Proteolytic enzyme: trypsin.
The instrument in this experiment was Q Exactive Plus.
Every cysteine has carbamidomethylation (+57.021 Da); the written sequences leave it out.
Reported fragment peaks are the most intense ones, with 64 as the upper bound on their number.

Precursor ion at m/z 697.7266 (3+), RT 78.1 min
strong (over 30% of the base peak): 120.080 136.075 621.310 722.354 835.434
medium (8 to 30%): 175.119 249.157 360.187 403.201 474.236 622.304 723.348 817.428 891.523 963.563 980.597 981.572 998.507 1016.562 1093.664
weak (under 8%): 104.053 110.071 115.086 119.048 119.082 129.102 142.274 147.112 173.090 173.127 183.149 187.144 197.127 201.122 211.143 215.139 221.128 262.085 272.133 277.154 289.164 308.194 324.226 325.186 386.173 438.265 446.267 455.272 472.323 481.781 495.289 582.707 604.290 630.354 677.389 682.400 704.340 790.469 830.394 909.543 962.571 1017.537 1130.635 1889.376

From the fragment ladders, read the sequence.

Precursor neutral mass is 2090.158 Da (m/z 697.7266, charge state 3+).

Stepping through the y ions from the C-terminus, beginning from water plus a proton (19.018):
y1 175.119: +156.101 = R
y2 289.164: +114.045 = N
y3 403.201: +114.037 = N
y4 474.236: +71.035 = A
y5 621.310: +147.074 = F
y6 722.354: +101.044 = T
y7 835.434: +113.080 = L/I
y8 998.507: +163.073 = Y
Remainder from the last y ion to MH+: 1092.66 = an unread stretch

For the b series, read from the N-terminus and start from a proton (1.007):
b2 211.143: +210.136 = a gap that fits L/I + P (order open)
b3 324.226: +113.083 = L/I
b4 438.265: +114.039 = N
b ion 909.543: +471.278 = an unread stretch
b ion 980.597: +71.054 = A
b ion 1093.664: +113.067 = L/I

That gives [210.136]LN[471.278]ALYLTFANNR; these steps do not settle the rest. I and L are not distinguished.

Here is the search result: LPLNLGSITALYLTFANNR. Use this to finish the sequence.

Gap 210.136 -> LP (210.137)
Gap 471.278 -> LGSIT (471.269)
Calculated mass 2090.152 Da; observed 2090.158 Da.

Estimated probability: 99%
Fragment ions: 120.080: immonium F | 136.075: immonium Y | 173.090: int(TA) | 173.127: int(SI-28) | 175.119: y1 | 183.149: a2 | 187.144: int(IT-28) | 197.127: int(IT-18) | 201.122: int(SI) | 211.143: b2 | 215.139: int(IT) | 249.157: int(LY-28) | 272.133: y2-17 | 277.154: int(LY) | 289.164: y2 | 324.226: b3 | 325.186: int(PLN) | 386.173: y3-17 | 403.201: y3 | 438.265: b4 | 474.236: y4 | 495.289: int(PLNLG) | 604.290: y5-17 | 621.310: y5 | 677.389: b7-18 | 704.340: y6-18 | 722.354: y6 | 790.469: b8-18 | 817.428: y7-18 | 835.434: y7 | 891.523: b9-18 | 909.543: b9 | 962.571: b10-18 | 963.563: b10-17 | 980.597: b10 | 998.507: y8 | 1093.664: b11